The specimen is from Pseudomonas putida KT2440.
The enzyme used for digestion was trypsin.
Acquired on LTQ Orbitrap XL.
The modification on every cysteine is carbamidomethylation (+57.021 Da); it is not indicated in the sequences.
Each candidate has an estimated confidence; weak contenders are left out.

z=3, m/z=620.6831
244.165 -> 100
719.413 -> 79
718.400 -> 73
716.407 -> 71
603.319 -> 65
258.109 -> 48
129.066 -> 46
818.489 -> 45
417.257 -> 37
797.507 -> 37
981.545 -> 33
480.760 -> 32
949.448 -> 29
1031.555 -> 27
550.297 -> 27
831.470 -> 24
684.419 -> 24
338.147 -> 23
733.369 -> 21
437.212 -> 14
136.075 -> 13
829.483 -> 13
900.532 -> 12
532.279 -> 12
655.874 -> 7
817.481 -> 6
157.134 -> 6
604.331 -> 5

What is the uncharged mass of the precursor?
The value is 1859.027 Da, the product of (m/z − 1.00728) and 3.

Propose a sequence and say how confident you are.
AEHVLPAIEAILADNRK
Probability: 99%
Also possible: nothing close

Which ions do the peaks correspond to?
417.257 -> y3, 532.279 -> y4, 603.319 -> y5, 716.407 -> y6, 829.483 -> y7, 900.532 -> y8, 655.874 -> y12^2, 338.147 -> b3, 437.212 -> b4, 550.297 -> b5, 718.400 -> b7, 831.470 -> b8, 480.760 -> b9^2, 1031.555 -> b10

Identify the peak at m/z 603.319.
mz=603.319; ion=y5; description=the last 5 residues (ADNRK), charge 1+

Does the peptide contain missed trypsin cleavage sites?
n = 1; after R16.